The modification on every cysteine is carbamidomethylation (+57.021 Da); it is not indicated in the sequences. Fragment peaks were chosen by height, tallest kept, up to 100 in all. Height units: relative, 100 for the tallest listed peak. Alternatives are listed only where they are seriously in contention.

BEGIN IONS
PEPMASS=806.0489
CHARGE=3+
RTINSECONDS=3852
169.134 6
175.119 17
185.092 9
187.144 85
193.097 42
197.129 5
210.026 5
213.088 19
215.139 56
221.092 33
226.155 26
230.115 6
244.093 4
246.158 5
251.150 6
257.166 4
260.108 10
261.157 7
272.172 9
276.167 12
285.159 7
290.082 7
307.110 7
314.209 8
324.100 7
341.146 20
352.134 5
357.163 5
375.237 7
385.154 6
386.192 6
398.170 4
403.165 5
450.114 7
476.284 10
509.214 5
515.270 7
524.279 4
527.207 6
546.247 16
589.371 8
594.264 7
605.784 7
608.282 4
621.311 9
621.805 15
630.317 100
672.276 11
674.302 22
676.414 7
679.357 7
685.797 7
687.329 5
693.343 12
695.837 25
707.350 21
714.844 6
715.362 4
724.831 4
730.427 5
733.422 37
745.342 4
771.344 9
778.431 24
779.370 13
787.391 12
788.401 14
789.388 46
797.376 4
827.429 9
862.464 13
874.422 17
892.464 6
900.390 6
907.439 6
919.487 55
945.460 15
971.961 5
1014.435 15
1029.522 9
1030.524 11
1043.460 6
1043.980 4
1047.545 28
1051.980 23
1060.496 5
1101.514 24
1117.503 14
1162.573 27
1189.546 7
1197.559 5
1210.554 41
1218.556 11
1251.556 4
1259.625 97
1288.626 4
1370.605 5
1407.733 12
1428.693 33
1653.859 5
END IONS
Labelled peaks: 175.12 is y1, 187.14 is a2, 197.13 is b2-H2O, 215.14 is b2, 244.09 is int. GDA, 272.17 is y2, 314.21 is b3, 450.11 is int. CEC, 546.25 is y4, 674.30 is y5, 714.84 is y13++, 787.39 is y6, 827.43 is y15++, 874.42 is y7, 907.44 is y16++, 945.46 is y8, 971.96 is y17++, 1043.46 is y9-NH3, 1051.98 is y18++, 1060.50 is y9, 1101.51 is y19++, 1117.50 is y10, 1218.56 is y11, 1428.69 is y13, 1653.86 is y15
Top candidate: TLVCECPKPLTGDASLQCNPR
Probability correct: 0.90
Elemental formula: C99H166N30O34S3; Error: -4.0 ppm; Bond coverage: 16 of 20; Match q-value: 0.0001; Species: Bombyx mori; Precursor neutral mass: 2415.125 Da; Order not fixed by the main ion series: T1-L2, P7-K8, P9-L10, C18-N19
Probable second peptide in the scan: GYMPDQGEGSLTVTR, charge 2, m/z 805.88; its peaks: 221.09 is b2, 276.17 is y2, 352.13 is b3, 375.24 is y3, 476.28 is y4, 589.37 is y5, 733.42 is y7, 862.46 is y8, 919.49 is y9, 1047.55 is y10, 1162.57 is y11, 1259.63 is y12

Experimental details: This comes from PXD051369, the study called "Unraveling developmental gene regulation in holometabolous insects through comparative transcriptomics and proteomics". Species: Bombyx mori. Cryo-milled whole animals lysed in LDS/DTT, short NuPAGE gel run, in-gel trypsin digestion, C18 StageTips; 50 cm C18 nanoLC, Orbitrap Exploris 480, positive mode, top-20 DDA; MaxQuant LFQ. Digestion was done with trypsin. Measured on Orbitrap Exploris 480 (HCD).